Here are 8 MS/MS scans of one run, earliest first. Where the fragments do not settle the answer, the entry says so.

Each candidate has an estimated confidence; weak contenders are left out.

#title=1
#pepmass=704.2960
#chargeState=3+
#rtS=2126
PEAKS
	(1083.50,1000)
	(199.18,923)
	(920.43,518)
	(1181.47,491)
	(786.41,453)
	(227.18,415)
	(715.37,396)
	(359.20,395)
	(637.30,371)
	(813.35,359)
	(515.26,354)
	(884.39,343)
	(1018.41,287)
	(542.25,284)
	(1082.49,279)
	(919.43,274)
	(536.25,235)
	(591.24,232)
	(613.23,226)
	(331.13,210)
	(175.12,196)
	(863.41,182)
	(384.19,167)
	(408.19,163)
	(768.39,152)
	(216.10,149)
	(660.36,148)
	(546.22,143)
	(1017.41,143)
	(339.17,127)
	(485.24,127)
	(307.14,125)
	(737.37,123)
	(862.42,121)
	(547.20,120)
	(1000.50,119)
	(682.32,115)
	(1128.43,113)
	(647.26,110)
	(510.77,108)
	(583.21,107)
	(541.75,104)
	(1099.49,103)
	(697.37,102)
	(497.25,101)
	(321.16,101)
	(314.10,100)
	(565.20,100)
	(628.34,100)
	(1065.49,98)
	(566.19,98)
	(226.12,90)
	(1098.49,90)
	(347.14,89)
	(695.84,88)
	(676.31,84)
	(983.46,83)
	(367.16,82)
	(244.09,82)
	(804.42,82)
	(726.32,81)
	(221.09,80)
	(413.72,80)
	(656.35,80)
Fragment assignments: 175.12 y1, 359.20 y3, 613.23 y5, 726.32 y6, 813.35 y7, 884.39 y8, 983.46 y9, 1098.49 y10, 216.10 b2, 583.21 b5, 1128.43 b10, 515.26 y5-H3PO4, 628.34 y6-H3PO4, 715.37 y7-H3PO4, 786.41 y8-H3PO4, 1000.50 y10-H3PO4, 384.19 b4-H3PO4, 485.24 b5-H3PO4, 565.20 b5-H2O, 566.19 b5-NH3, 331.13 int(SQD), 1099.49 y10 M+1
Ranking: {"QSS[Phospho]VTSQSQDVASLSS[Phospho]PSR": "70%", "QSS[Phospho]VTSQSQDVASLS[Phospho]SPSR": "10%", "QS[Phospho]SVTSQSQDVASLSS[Phospho]PSR": "10%"}
Same sequence; the site is what is uncertain.
Observed mass: 2109.866 Da

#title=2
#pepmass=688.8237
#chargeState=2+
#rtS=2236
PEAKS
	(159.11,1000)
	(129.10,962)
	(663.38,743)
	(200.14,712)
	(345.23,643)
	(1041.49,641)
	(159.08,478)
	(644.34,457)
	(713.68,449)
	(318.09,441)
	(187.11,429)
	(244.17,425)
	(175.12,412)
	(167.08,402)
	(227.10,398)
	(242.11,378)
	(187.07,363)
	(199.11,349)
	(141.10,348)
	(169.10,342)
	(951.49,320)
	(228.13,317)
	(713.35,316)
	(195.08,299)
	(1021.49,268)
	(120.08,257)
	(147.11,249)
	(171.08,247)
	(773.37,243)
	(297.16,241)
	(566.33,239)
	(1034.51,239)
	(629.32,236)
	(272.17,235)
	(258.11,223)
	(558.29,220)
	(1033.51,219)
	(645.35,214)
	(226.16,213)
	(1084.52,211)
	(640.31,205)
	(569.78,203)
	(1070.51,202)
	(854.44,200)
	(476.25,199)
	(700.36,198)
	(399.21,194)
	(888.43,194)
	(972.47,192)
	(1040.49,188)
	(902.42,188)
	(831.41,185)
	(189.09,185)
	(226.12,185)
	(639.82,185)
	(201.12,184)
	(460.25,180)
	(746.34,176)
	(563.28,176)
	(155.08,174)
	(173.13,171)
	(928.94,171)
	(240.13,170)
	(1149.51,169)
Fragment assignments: 147.11 y1, 566.33 y6, 663.38 y7, 228.13 b2, 129.10 y1-H2O, 201.12 y2-NH3, 297.16 b3-H3PO4, 200.14 a2
Ranking: {"NLS[Phospho]MTSPPPGPAK": "40%", "NLSMTS[Phospho]PPPGPAK": "35%", "NLSMT[Phospho]SPPPGPAK": "15%"}
Same sequence; the site is what is uncertain.
Observed mass: 1375.633 Da

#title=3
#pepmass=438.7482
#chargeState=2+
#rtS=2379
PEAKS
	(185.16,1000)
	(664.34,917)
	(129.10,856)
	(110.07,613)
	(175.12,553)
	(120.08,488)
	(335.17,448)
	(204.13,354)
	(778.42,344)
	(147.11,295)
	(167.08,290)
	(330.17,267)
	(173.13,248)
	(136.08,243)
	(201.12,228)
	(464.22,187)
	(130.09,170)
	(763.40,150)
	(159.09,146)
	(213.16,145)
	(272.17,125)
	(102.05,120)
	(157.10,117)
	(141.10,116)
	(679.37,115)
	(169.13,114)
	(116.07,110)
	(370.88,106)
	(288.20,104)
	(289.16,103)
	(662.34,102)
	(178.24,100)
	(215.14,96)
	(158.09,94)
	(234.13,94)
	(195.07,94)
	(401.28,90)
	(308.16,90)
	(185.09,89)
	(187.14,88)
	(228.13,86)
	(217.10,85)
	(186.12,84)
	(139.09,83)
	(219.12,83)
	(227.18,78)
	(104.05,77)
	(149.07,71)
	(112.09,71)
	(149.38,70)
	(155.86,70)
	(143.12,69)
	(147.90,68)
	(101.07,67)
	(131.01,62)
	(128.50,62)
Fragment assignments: 147.11 y1, 204.13 y2, 335.17 y3, 464.22 y4, 664.34 y6, 763.40 y7, 213.16 b2, 129.10 y1-H2O, 130.09 y1-NH3, 186.12 y2-H2O, 185.16 a2, 330.17 int(SLE), 102.05 immonium E, 104.05 immonium M
Ranking: {"LVSLEMGK": "99%"}
Precursor error: +3.7 ppm; Explained intensity: 45%; Observed mass: 875.482 Da

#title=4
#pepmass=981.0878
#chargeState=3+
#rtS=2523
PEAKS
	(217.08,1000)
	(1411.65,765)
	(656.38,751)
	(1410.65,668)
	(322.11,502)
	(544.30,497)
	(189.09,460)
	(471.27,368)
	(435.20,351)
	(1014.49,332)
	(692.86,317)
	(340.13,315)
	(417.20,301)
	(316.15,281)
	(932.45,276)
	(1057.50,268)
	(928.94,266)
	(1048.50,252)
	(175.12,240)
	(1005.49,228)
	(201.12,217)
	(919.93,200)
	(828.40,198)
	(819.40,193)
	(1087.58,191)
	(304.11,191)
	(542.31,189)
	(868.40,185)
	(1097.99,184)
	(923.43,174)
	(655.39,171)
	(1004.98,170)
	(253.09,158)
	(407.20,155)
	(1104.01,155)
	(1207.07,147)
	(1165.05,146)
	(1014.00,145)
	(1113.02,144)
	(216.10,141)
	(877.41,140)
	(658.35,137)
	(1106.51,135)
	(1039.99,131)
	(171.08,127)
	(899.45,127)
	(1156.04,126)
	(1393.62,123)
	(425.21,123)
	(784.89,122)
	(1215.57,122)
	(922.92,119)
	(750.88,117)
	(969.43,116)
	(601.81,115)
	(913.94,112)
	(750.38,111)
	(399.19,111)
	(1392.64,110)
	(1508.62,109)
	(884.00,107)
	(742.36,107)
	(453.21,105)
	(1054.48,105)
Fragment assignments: 175.12 y1, 656.38 y6, 1087.58 y10, 544.30 y10++, 601.81 y11++, 658.35 y12++, 217.08 b2, 316.15 b3, 417.20 b4, 692.86 y13-H3PO4++, 750.38 y14-H3PO4++, 1106.51 y21-H3PO4++, 399.19 b4-H2O, 189.09 a2, 750.88 y14-H3PO4++ M+1
Ranking: {"SEVTSQS[Phospho]GLSNSSDS[Phospho]LDSSTRPPSVTR": "30%", "SEVTSQSGLS[Phospho]NSSDS[Phospho]LDSSTRPPSVTR": "20%", "SEVTSQSGLSNSS[Phospho]DS[Phospho]LDSSTRPPSVTR": "20%", "SEVTSQSGLSNS[Phospho]SDS[Phospho]LDSSTRPPSVTR": "15%"}
Same sequence; the site is what is uncertain.
Observed mass: 2940.242 Da

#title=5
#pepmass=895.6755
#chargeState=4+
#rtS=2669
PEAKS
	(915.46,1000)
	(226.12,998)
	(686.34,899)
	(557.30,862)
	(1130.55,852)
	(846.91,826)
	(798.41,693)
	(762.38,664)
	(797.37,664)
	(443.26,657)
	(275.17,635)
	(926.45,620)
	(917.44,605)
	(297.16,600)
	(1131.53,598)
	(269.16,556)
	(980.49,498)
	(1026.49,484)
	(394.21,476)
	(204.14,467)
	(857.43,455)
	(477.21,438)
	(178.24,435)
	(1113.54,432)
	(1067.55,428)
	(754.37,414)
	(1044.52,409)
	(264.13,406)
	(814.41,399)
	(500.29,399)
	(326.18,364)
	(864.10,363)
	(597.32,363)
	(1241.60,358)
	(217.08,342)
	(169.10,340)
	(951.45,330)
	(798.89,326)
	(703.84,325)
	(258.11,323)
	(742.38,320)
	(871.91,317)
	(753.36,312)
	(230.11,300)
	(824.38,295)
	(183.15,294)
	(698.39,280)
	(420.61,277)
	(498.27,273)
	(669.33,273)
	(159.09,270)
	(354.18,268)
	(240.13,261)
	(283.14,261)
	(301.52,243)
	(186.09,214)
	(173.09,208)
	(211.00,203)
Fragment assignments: 204.14 y2, 275.17 y3, 443.26 y5, 500.29 y6, 557.30 y7, 686.34 y8, 814.41 y9, 915.46 y10, 1130.55 y12, 762.38 y16++, 226.12 b3, 297.16 b4, 669.33 y8-NH3, 797.37 y9-NH3, 1026.49 y11-NH3, 753.36 y16-H2O++, 269.16 a4, 240.13 int(PAA), 283.14 int(GGPA), 394.21 int(PPAQ), 159.09 immonium W
Ranking: {"AGPAWMVTRS[Phospho]EGHEEKPLPPAQSQTQEGGPAAGK": "55%", "AGPAWMVT[Phospho]RSEGHEEKPLPPAQSQTQEGGPAAGK": "35%"}
Same sequence; the site is what is uncertain.
Observed mass: 3578.673 Da

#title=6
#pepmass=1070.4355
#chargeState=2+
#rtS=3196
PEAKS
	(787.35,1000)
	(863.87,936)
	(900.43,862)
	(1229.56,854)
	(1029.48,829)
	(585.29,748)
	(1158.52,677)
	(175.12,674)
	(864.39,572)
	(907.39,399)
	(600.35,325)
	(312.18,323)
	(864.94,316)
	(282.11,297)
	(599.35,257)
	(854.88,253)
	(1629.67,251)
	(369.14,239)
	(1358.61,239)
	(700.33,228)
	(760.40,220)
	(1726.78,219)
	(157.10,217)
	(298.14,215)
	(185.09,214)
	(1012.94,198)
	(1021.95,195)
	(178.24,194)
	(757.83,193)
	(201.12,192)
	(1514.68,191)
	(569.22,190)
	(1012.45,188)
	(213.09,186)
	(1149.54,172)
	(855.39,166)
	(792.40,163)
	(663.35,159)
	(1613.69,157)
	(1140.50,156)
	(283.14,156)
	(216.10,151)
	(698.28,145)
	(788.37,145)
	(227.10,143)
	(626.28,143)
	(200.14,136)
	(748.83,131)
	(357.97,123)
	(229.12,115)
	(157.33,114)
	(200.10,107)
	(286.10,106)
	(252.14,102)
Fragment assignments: 175.12 y1, 312.18 y2, 585.29 y4, 787.35 y6, 900.43 y7, 1029.48 y8, 1158.52 y9, 1229.56 y10, 1358.61 y11, 229.12 b2, 1012.45 y8-NH3, 1140.50 y9-H2O, 757.83 y13-H3PO4++, 1629.67 y14-H3PO4, 863.87 y15-H3PO4++, 907.39 y16-H3PO4++, 298.14 b3-H2O, 201.12 a2, 157.10 int(SP-CO), 185.09 int(SP), 213.09 int(PD)
Ranking: {"EVSPDSS[Phospho]EAEELSDC[Carbamidomethyl]LHR": "60%", "EVSPDS[Phospho]SEAEELSDC[Carbamidomethyl]LHR": "40%"}
Same sequence; the site is what is uncertain.
Observed mass: 2138.856 Da

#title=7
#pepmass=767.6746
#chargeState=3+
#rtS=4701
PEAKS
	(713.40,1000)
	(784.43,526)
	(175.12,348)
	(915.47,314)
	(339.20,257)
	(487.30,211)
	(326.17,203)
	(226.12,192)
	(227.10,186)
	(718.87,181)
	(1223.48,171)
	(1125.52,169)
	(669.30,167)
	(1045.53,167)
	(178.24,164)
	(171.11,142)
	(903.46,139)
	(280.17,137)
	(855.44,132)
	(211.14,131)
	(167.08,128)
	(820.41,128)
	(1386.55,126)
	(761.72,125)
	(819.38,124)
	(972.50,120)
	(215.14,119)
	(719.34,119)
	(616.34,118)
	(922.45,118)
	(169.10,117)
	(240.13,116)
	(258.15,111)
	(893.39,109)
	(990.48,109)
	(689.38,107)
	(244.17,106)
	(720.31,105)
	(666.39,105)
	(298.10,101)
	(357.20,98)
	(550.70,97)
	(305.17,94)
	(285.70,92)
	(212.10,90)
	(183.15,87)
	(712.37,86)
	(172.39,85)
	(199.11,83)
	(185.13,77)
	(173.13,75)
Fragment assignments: 175.12 y1, 487.30 y4, 616.34 y5, 713.40 y6, 357.20 y6++, 784.43 y7, 915.47 y8, 1223.48 b10, 1386.55 b11, 240.13 int(GTV-H2O), 258.15 int(GTV), 326.17 int(PEV)
Ranking: {"KAY[Phospho]SFC[Carbamidomethyl]GTVEYMAPEVVNR": "50%", "KAYS[Phospho]FC[Carbamidomethyl]GTVEYMAPEVVNR": "20%", "KAYSFC[Carbamidomethyl]GT[Phospho]VEYMAPEVVNR": "20%"}
Same sequence; the site is what is uncertain.
Observed mass: 2300.002 Da

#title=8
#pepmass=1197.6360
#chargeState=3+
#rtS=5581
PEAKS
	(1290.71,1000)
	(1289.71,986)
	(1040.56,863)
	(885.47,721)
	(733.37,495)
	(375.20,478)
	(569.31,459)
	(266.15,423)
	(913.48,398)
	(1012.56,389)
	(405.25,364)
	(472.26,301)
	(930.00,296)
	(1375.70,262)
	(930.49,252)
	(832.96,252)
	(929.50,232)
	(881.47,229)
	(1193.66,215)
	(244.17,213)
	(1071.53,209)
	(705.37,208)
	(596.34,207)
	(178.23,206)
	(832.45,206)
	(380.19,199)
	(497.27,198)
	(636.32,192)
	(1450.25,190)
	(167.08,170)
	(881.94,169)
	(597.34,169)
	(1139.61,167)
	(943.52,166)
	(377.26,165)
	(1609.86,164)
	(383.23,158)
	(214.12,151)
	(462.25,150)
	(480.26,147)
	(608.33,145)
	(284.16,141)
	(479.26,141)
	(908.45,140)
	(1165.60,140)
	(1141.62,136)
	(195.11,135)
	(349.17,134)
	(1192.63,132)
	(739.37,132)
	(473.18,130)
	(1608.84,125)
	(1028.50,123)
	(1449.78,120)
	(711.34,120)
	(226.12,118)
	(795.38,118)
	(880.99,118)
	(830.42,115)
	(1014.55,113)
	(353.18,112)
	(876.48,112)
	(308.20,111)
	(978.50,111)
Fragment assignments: 349.17 y3, 885.47 y9, 1289.71 y13, 978.50 y19++, 214.12 b2, 497.27 b5, 596.34 b6, 832.45 y17-H3PO4++, 880.99 y18-H3PO4++, 929.50 y19-H3PO4++, 380.19 b4-H2O, 479.26 b5-H2O, 266.15 int(APP), 284.16 int(PSV), 308.20 int(PPL), 353.18 int(PPAS), 383.23 int(PSVV), 405.25 int(PPPL), 473.18 int(PPPT[Phospho]), 636.32 int(PPLPC[Carbamidomethyl]A), 832.96 y17-H3PO4++ M+1, 930.00 y19-H3PO4++ M+1, 1290.71 y13 M+1
Ranking: {"VNPSVVPPPLPC[Carbamidomethyl]APPLPPPPPT[Phospho]PPPLPPASALSDK": "90%"}
Precursor error: +5.6 ppm; Explained intensity: 43%; Observed mass: 3589.886 Da

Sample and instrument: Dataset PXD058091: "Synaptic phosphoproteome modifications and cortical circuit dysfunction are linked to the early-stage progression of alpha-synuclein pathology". This one is from Mus musculus. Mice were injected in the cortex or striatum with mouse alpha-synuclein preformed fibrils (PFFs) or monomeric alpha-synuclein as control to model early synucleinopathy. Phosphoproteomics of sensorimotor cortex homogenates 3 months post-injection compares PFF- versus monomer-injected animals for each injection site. Sample details: strain: C57; material: sensorimotor cortex homogenate; treatment: monomeric alpha-synuclein (control); time: 3 months post-injection; extract: phosphopeptide enrichment (PolyMAC). Proteolysis: trypsin. Fragment spectra were generated by HCD and measured on Orbitrap Fusion Lumos.